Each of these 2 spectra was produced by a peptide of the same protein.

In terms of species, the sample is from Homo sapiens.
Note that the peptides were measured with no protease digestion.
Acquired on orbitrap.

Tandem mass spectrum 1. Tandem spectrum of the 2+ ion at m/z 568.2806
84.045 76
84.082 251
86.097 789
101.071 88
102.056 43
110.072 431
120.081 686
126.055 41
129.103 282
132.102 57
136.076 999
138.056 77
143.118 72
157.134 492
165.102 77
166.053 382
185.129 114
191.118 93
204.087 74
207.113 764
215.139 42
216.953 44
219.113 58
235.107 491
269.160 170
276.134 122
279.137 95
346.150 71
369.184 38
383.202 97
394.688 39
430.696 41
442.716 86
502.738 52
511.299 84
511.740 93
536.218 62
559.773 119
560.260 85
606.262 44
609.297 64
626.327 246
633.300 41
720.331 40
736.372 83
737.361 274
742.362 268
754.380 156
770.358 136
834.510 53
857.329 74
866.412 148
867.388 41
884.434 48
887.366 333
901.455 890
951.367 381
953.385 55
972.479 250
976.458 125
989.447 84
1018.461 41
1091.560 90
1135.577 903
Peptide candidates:
#1 YAFQDKNHL, very strong
Explained peaks:
mz,ion
136.076,imm(Y)
901.455,y7
86.097,imm(L/I)
207.113,a2
120.081,imm(F)
235.107,b2
110.072,imm(H)
737.361,y6-NH3
84.082,imm(K-NH3)
972.479,y8
626.327,y5
269.160,y2
754.380,y6
276.134,internal FQ
559.773,p-NH3++
383.202,y3
191.118,internal AF-CO
101.071,imm(Q)
442.716,y7-NH3++
511.299,y4
736.372,y6-H2O
84.045,imm(Q-NH3)
609.297,y5-NH3
219.113,internal AF
132.102,y1
502.738,b8++
884.434,y7-NH3
867.388,b7
369.184,y6-NH3++

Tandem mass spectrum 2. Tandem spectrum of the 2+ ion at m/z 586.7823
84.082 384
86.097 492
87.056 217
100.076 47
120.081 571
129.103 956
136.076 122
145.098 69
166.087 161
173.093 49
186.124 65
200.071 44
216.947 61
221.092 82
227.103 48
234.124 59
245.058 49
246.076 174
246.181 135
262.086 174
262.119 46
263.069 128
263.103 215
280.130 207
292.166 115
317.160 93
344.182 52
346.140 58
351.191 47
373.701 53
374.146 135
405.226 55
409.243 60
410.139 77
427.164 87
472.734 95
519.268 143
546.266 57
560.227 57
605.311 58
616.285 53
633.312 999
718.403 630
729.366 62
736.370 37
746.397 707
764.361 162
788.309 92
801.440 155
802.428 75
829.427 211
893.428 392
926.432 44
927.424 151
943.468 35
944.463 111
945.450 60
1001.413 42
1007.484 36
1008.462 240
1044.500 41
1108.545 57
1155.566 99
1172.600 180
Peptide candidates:
#1 RTFNNIM[+15.9949]NF, very strong
Explained peaks:
mz,ion
633.312,b5
746.397,b6
718.403,a6
120.081,imm(F)
86.097,imm(L/I)
893.428,b7
87.056,imm(N)
263.103,y2-NH3
280.130,y2
262.086,internal M[+15.9949]N
166.087,y1
519.268,b4
317.160,b5++
427.164,y3
410.139,y3-NH3
729.366,b6-NH3
405.226,b3
616.285,b5-NH3
373.701,b6++
262.119,y2-H2O
1007.484,b8

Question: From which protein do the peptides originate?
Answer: Citron Rho-interacting kinase (CIT, O14578).